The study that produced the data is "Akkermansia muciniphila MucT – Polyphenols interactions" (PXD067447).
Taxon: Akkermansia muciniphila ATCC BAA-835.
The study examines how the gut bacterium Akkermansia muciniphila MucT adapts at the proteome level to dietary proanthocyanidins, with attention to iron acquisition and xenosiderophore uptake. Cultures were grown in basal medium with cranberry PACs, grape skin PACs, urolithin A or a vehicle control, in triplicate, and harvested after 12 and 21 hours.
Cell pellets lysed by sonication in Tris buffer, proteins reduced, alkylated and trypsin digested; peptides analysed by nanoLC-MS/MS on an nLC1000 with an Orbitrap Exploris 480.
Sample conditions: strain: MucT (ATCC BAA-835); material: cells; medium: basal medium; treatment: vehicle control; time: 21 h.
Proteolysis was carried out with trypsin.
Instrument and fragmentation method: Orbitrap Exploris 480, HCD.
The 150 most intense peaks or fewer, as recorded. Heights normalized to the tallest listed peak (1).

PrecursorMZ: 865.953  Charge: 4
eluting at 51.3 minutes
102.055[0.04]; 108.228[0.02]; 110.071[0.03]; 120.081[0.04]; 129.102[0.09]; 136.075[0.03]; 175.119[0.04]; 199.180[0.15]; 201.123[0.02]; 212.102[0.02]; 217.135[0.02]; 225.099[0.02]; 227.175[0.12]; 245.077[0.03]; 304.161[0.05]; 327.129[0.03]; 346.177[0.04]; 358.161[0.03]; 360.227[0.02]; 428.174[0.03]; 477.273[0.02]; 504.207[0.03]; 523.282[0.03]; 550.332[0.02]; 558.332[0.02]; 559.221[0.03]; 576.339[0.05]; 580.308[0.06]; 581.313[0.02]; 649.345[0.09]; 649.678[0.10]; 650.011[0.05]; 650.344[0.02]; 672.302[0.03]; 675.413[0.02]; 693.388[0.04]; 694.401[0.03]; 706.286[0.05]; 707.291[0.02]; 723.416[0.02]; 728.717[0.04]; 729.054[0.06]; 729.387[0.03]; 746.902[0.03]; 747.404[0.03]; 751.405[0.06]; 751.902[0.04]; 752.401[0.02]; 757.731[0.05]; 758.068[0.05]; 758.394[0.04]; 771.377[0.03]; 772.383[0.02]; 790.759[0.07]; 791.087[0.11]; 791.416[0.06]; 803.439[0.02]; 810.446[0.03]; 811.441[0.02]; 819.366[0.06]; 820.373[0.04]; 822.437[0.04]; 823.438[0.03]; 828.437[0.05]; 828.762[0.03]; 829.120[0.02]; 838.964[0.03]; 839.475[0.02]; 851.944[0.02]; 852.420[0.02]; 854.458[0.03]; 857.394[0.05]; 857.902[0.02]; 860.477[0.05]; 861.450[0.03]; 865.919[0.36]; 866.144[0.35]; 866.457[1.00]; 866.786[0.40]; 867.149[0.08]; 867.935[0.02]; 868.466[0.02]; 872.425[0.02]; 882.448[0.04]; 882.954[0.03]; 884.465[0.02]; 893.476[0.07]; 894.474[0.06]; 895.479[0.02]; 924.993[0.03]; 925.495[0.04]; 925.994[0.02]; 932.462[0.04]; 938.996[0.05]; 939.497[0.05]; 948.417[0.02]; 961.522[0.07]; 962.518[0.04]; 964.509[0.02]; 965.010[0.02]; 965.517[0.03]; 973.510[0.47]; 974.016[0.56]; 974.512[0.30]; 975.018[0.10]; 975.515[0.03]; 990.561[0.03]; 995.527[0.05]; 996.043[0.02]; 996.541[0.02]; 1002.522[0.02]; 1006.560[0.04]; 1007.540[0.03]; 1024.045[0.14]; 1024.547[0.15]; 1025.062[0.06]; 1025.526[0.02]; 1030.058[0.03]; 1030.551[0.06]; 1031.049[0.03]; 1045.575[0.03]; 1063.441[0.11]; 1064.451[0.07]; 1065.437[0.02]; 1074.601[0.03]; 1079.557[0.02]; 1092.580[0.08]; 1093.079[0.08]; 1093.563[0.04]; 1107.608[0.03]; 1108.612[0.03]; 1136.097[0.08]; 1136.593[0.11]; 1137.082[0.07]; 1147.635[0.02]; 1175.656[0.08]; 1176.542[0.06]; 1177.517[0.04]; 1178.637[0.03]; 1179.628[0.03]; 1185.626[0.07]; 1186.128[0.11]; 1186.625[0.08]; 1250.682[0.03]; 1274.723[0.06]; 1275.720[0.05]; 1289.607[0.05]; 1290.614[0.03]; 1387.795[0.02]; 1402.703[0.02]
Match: IIPFSGDMAIEDLIPNDTMIVTITHSGYIKR (almost certain, 99%)
Modified residues: none
Formula: C155H250N38O47S2
Share of listed intensity explained: 35%
Bonds covered: 16 of 30
Protein match: DNA topoisomerase (ATP-hydrolyzing) (Amuc_1286, B2URM6)
Position in protein: 507-537
Species: Akkermansia muciniphila
Residues whose order the peaks leave open: P3-S5, G6-A9, I10-D12, N16-D17, T18-M19, S26-K30
Peak assignments: imm(E) (102.055), imm(H) (110.071), imm(F) (120.081), imm(Y) (136.075), y(1) (175.119), a(2) (199.180), b(2) (227.175), int(PND) (327.129), int(TMI) (346.177), int(IED) (358.161), int(PFSGD) (504.207), b(5) (558.332), int(PNDTM) (559.221), y(17)(3+) (649.345), y(17)(3+)+i (649.678), y(17)(3+)+2i (650.011), y(17)(3+)+3i (650.344), int(PNDTMI) (672.302), y(12)(2+) (694.401), y(6) (723.416), y(13)-NH3(2+) (751.405), y(13)-NH3(2+)+i (751.902), y(13)-NH3(2+)+2i (752.401), y(14)(2+) (810.446), y(7) (860.477), parent-H2O(4+) (861.450), y(16)(2+) (924.993), y(16)(2+)+i (925.495), y(16)(2+)+2i (925.994), b(9) (932.462), y(8) (961.522), y(8)+i (962.518), y(17)-H2O(2+) (964.509), y(17)-H2O(2+)+i (965.010), y(17)-H2O(2+)+2i (965.517), y(17)(2+) (973.510), y(17)(2+)+i (974.016), y(17)(2+)+2i (974.512), y(17)(2+)+3i (975.018), y(18)(2+) (1030.058), y(18)(2+)+i (1030.551), y(18)(2+)+2i (1031.049), y(9) (1074.601), y(10) (1175.656), y(11) (1274.723), y(11)+i (1275.720), b(12) (1289.607), b(12)+i (1290.614), y(12) (1387.795), b(13) (1402.703)
Probably mixed in: YTVLVVGSGLAGASAAATLAELGYNVK [z=3] - y(3) (360.227), b(4) (477.273), b(5) (576.339), y(5) (580.308), b(6) (675.413), y(7) (822.437), y(8) (893.476), y(9) (1006.560), y(10) (1107.608), y(11) (1178.637)